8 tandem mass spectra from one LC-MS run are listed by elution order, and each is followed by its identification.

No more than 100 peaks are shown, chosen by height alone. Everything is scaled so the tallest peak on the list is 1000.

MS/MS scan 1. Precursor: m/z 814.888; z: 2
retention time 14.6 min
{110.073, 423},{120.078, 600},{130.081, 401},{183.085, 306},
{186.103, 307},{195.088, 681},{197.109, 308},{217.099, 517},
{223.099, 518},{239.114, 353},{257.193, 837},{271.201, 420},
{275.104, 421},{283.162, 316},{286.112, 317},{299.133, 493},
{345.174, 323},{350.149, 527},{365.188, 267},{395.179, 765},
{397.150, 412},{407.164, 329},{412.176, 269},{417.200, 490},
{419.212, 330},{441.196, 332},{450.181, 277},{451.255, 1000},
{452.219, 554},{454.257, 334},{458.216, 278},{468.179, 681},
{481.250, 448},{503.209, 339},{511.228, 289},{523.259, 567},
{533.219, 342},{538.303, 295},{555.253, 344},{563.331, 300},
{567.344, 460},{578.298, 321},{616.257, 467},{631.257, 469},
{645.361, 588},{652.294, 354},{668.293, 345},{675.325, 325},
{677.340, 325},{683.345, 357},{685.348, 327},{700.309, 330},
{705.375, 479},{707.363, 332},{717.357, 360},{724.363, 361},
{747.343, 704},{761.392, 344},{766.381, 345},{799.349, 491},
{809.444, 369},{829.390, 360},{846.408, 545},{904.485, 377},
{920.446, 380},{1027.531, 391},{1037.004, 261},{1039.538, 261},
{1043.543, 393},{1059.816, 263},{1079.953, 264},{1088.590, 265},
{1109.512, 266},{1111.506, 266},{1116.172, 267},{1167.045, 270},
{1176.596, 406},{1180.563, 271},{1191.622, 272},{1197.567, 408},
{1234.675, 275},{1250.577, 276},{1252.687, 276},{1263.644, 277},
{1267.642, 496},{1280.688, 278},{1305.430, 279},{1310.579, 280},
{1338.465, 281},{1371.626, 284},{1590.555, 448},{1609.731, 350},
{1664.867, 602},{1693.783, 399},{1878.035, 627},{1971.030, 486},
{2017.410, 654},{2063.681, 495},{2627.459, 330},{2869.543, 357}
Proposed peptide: QSESAQSKM(+15.99)LSGVGGF
Confidence in the match: 0.99
Modifications: oxidation on M9
Explained intensity: 16%
Bond coverage: 9 of 15
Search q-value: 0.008
Organism: Homo sapiens
Residues whose order the peaks leave open: Q1-S2, E3-S4, S7-K8, M9-L10, S11-G12, G15-F16
Identified fragments: 223.099 y2, 523.259 y6, 1197.567 y12, 707.363 y14^2, 503.209 b5, 631.257 b6, 846.408 b8, 1250.577 b12, 675.325 b13^2, 1109.512 y11-NH3, 555.253 y11-NH3^2, 1180.563 y12-NH3, 1267.642 y13-NH3, 700.309 b7-H2O, 829.390 b8-NH3, 120.078 imm. F

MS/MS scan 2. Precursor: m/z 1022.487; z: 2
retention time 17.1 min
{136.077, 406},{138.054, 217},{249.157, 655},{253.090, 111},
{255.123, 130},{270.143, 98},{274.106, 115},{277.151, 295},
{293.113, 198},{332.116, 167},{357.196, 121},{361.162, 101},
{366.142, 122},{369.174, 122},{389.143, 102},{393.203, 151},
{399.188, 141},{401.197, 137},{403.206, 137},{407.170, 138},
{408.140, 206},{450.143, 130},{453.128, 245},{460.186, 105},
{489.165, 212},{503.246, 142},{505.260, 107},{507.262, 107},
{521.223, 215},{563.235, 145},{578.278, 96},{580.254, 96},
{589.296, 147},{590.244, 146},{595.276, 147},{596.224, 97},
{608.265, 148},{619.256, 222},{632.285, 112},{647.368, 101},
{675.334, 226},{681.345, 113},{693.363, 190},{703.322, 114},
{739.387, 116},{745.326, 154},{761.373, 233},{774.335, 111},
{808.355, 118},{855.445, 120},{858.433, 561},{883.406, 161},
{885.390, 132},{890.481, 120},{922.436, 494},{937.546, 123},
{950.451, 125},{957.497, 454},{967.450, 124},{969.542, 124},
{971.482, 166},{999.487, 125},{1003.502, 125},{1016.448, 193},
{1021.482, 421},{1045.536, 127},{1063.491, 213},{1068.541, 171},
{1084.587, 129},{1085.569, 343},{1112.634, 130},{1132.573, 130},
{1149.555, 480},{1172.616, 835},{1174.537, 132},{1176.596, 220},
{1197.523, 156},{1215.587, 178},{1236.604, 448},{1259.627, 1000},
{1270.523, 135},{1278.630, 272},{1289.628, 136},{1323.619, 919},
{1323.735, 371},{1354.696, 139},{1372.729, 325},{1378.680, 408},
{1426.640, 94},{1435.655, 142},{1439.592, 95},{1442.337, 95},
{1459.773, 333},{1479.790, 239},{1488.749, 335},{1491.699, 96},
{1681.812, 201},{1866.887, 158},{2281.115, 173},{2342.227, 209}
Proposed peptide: LYEDSLSSQVRTQM(+15.99)ELE
Confidence in the match: 0.99
Modifications: oxidation on M14
Explained intensity: 38%
Bond coverage: 8 of 16
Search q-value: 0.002
Organism: Homo sapiens
Residues whose order the peaks leave open: L1-Y2, E3-D4, Q9-V10, T12-E17
Identified fragments: 922.436 y7, 1149.555 y9, 1236.604 y10, 1323.619 y11, 277.151 b2, 521.223 b4, 608.265 b5, 808.355 b7, 1278.630 b11, 858.433 y7-CH4SO, 957.497 y8-CH4SO, 1003.502 y8-H2O, 1085.569 y9-CH4SO, 1132.573 y9-NH3, 1259.627 y11-CH4SO, 1866.887 y16-CH4SO, 590.244 b5-H2O, 703.322 b6-H2O, 681.345 b12-H2O^2, 883.406 b15-H2O^2, 249.157 a2, 580.254 a5, 408.140 int YED, 136.077 imm. Y

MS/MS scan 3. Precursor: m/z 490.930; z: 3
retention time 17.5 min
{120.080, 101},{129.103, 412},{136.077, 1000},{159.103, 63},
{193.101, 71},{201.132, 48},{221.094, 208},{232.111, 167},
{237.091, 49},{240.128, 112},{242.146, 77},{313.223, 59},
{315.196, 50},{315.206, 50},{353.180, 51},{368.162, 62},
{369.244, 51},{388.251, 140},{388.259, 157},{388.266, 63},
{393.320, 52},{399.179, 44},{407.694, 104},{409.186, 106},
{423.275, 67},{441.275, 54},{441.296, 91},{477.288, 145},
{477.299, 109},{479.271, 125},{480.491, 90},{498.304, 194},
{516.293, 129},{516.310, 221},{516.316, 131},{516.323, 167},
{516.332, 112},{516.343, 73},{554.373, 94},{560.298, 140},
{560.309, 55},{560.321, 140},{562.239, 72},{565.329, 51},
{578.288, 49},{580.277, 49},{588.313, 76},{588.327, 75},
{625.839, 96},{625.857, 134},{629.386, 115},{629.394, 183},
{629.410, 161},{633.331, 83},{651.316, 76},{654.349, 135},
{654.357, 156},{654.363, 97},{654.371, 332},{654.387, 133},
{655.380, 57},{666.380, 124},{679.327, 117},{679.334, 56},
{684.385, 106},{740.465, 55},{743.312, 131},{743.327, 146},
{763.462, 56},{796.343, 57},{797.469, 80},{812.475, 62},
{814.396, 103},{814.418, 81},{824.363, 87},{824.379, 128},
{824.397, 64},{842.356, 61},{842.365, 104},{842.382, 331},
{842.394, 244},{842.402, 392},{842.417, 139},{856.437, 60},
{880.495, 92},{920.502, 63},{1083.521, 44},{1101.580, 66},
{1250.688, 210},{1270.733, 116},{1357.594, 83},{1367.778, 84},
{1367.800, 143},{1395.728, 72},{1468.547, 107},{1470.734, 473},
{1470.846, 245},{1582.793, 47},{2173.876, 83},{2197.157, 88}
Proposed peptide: YGFCKGSVIQKALG
Confidence in the match: 0.99
Modifications: none
Explained intensity: 28%
Bond coverage: 8 of 13
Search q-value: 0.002
Organism: Bos taurus
Residues whose order the peaks leave open: C4-S7, K11-L13
Identified fragments: 388.259 y4, 516.316 y5, 629.394 y6, 315.206 y6^2, 1250.688 y12, 625.857 y12^2, 654.363 y13^2, 221.094 b2, 368.162 b3, 743.312 b7, 842.382 b8, 1083.521 b10, 1395.728 b13, 242.146 y3-H2O, 797.469 y8-H2O, 824.379 b8-H2O, 633.331 b12-NH3^2, 193.101 a2, 814.396 a8, 313.223 int KAL, 120.080 imm. F, 136.077 imm. Y

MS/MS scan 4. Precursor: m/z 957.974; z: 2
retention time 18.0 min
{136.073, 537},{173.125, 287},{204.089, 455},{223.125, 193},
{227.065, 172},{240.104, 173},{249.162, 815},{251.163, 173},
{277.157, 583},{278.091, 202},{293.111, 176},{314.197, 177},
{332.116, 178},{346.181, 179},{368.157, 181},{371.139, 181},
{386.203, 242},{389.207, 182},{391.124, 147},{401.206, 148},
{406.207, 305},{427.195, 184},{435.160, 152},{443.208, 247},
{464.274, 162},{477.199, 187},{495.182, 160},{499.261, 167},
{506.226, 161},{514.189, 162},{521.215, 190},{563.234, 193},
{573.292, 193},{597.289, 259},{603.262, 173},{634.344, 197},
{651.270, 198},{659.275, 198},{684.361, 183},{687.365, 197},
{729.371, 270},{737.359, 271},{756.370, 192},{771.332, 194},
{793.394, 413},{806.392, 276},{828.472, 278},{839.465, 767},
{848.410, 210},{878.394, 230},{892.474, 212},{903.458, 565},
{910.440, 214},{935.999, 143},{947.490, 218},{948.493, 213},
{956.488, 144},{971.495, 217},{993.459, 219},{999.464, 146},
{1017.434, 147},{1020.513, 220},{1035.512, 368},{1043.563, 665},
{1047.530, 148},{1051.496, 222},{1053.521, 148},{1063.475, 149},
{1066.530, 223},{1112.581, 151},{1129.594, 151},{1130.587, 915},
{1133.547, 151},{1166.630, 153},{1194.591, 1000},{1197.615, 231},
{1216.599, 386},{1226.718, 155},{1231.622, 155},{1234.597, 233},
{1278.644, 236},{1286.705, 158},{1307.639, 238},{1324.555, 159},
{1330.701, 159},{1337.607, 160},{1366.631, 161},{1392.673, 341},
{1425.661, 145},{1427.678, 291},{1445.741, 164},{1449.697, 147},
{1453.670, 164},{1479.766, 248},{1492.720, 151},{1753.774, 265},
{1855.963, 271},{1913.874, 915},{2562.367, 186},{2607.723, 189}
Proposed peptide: LYEDSLSSQVRTQM(+15.99)EL
Confidence in the match: 0.90
Modifications: oxidation on M14
Explained intensity: 29%
Bond coverage: 9 of 15
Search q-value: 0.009
Organism: Homo sapiens
Residues whose order the peaks leave open: L1-Y2, T12-L16
Identified fragments: 793.394 y6, 892.474 y7, 1020.513 y8, 1194.591 y10, 1307.639 y11, 277.157 b2, 406.207 b3, 521.215 b4, 1278.644 b11, 573.292 y5-CH4SO, 828.472 y7-CH4SO, 1043.563 y9-CH4SO, 1130.587 y10-CH4SO, 1330.701 y12-CH4SO, 1445.741 y13-CH4SO, 1492.720 y13-NH3, 249.162 a2, 136.073 imm. Y

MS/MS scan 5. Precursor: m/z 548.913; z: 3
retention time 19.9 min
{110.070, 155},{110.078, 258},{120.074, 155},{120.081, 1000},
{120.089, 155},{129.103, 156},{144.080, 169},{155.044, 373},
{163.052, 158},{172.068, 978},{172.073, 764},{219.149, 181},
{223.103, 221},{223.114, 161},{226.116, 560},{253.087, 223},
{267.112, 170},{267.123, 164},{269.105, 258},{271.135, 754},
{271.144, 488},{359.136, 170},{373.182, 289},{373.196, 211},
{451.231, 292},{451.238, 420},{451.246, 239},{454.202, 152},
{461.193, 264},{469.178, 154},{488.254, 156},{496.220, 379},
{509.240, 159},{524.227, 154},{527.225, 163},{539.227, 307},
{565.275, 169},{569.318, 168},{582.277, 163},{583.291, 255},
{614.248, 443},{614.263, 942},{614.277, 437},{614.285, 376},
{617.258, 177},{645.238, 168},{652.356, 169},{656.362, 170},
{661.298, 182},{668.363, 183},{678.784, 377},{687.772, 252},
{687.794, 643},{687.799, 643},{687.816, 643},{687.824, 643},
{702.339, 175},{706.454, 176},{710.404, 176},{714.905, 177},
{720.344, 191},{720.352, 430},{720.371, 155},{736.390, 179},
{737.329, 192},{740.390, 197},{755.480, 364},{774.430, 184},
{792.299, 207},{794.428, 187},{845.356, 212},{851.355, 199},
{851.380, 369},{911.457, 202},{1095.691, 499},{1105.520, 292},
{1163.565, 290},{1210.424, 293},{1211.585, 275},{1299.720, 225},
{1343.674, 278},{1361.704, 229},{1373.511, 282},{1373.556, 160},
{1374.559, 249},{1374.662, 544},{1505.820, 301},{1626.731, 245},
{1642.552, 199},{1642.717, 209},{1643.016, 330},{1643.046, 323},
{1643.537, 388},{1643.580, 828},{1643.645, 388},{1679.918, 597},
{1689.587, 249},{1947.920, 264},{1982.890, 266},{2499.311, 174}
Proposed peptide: GNVFSCSVMHEALHN
Confidence in the match: 0.99
Modifications: none
Explained intensity: 23%
Bond coverage: 6 of 14
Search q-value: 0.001
Residues whose order the peaks leave open: G1-N2, S5-V8, E11-N15
Identified fragments: 583.291 y5, 720.344 y6, 851.380 y7, 614.263 y11^2, 1374.559 y12, 687.799 y12^2, 737.329 y13^2, 172.073 b2, 271.144 b3, 253.087 y2-NH3, 565.275 y5-H2O, 702.339 y6-H2O, 678.784 y12-H2O^2, 155.044 b2-NH3, 144.080 a2, 451.231 int HEAL, 469.178 int MHEA, 110.070 imm. H, 120.081 imm. F

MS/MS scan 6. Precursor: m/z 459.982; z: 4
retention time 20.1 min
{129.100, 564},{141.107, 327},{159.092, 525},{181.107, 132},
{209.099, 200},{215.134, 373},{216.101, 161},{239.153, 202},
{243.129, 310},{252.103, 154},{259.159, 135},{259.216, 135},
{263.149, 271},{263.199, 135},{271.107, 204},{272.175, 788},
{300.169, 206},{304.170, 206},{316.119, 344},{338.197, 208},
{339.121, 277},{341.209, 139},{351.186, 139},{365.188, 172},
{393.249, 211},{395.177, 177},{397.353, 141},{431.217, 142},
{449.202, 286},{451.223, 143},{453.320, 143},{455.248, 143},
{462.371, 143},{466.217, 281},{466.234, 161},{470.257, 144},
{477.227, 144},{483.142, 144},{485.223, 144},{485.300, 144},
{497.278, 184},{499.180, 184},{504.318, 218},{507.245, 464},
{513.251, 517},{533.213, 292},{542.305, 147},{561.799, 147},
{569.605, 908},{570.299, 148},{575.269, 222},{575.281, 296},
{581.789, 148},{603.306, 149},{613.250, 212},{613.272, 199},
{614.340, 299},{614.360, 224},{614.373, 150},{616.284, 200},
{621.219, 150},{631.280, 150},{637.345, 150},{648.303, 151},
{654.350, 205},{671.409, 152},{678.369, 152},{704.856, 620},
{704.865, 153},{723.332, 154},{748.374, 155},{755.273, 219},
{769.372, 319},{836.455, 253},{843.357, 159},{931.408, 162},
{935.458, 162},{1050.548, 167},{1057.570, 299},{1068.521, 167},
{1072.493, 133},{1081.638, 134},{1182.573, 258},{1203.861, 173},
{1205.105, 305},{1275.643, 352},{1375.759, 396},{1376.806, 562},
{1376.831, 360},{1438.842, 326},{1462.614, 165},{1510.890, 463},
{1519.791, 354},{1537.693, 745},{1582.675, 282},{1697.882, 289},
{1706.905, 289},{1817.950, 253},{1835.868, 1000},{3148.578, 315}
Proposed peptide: IWELLNHAQEHFGKD
Confidence in the match: 0.99
Modifications: none
Explained intensity: 26%
Bond coverage: 9 of 14
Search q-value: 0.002
Organism: Bos taurus
Residues whose order the peaks leave open: A8-E10, F12-D15
Identified fragments: 466.234 y4, 603.306 y5, 931.408 y8, 466.217 y8^2, 1068.521 y9, 1182.573 y10, 648.303 y11^2, 704.856 y12^2, 470.257 y12^3, 1537.693 y13, 769.372 y13^2, 513.251 y13^3, 575.281 y14^3, 300.169 b2, 542.305 b4, 449.202 y4-NH3, 843.357 y7-NH3, 1519.791 y13-H2O, 272.175 a2, 365.188 int LNH, 159.092 imm. W

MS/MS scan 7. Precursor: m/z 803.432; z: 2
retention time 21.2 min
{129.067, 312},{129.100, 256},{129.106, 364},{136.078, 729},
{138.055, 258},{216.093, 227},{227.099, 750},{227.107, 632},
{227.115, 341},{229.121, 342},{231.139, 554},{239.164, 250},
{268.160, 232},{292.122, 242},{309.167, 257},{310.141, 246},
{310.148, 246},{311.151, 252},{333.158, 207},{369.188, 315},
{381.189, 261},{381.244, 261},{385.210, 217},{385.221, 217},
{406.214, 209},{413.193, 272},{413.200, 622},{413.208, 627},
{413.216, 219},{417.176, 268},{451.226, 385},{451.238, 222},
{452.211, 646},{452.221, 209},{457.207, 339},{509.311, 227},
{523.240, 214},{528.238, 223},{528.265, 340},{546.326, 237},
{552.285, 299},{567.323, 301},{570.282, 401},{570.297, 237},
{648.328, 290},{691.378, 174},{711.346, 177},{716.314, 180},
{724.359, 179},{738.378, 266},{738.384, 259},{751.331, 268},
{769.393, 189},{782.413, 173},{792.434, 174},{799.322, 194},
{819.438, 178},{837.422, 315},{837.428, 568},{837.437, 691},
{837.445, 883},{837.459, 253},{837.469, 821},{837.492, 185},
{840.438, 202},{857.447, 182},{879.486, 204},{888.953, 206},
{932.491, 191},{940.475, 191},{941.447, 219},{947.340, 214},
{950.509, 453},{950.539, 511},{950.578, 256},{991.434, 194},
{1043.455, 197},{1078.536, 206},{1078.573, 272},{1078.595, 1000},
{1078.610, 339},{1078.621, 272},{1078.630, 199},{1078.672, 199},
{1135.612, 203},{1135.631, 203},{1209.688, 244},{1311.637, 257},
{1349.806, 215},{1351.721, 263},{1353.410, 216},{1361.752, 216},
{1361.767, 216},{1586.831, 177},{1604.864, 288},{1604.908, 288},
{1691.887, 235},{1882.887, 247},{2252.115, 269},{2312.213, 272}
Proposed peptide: LPGSSQPAVLQPSVEP
Confidence in the match: 0.90
Modifications: none
Explained intensity: 20%
Bond coverage: 7 of 15
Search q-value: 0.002
Organism: Homo sapiens
Residues whose order the peaks leave open: L1-G3, S4-Q6, P7-A8, P12-V14, E15-P16
Identified fragments: 528.265 y5, 769.393 y7, 268.160 b3, 570.282 b6, 738.378 b8, 837.445 b9, 950.539 b10, 1078.595 b11, 1361.752 b14, 227.099 y2-H2O, 413.200 y4-H2O, 552.285 b6-H2O, 819.438 b9-H2O, 932.491 b10-H2O

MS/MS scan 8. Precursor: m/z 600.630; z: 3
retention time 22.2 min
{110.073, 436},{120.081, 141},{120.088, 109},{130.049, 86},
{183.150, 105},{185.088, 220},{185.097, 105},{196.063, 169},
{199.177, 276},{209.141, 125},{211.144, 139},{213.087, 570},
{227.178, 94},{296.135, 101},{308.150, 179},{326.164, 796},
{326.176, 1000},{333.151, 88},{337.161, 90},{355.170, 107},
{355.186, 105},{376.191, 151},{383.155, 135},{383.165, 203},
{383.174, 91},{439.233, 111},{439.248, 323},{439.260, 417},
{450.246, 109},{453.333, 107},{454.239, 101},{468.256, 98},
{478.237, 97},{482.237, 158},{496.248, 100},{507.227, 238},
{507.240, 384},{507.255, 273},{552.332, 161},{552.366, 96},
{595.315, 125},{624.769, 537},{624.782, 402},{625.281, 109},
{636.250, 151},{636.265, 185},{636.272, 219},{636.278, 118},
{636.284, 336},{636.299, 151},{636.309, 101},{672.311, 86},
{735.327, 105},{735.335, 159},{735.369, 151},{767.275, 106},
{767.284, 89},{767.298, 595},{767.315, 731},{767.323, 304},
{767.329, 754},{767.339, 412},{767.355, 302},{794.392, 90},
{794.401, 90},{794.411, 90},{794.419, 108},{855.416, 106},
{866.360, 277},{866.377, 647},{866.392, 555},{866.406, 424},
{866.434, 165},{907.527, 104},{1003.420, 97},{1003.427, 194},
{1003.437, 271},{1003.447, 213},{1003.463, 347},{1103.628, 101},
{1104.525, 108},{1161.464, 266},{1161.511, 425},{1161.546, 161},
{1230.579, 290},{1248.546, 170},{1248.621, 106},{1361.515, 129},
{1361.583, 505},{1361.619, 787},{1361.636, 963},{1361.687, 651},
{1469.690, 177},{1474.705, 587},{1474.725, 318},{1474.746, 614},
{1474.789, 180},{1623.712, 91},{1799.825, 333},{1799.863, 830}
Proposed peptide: DPLLLSGTHVMEGSGRM
Confidence in the match: 0.99
Modifications: none
Explained intensity: 34%
Bond coverage: 11 of 16
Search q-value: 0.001
Organism: Homo sapiens
Residues whose order the peaks leave open: D1-P2, G13-M17
Identified fragments: 507.240 y5, 636.278 y6, 767.315 y7, 866.392 y8, 1003.447 y9, 1104.525 y10, 1161.511 y11, 1248.546 y12, 624.782 y12^2, 1361.636 y13, 1474.705 y14, 794.401 y15^2, 213.087 b2, 326.176 b3, 439.260 b4, 552.332 b5, 672.311 y13-H2O^2, 185.088 a2, 1799.863 precursor, 296.135 int GTH, 383.165 int SGTH, 110.073 imm. H, 625.281 y12^2 iso1

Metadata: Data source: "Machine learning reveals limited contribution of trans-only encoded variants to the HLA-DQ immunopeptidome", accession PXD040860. The sample under study is from Homo sapiens. The sample: run type: fraction series; strain: IHW09013; material: HLA-homozygous B lymphoblastoid cells; medium: RPMI with 15% fetal bovine serum and sodium pyruvate; extract: HLA-DQ-bound peptides (SPVL3 antibody affinity eluate); fraction: RP-HPLC fraction 22. Prep note: protease digestion skipped. The instrument in this experiment was TripleTOF 5600.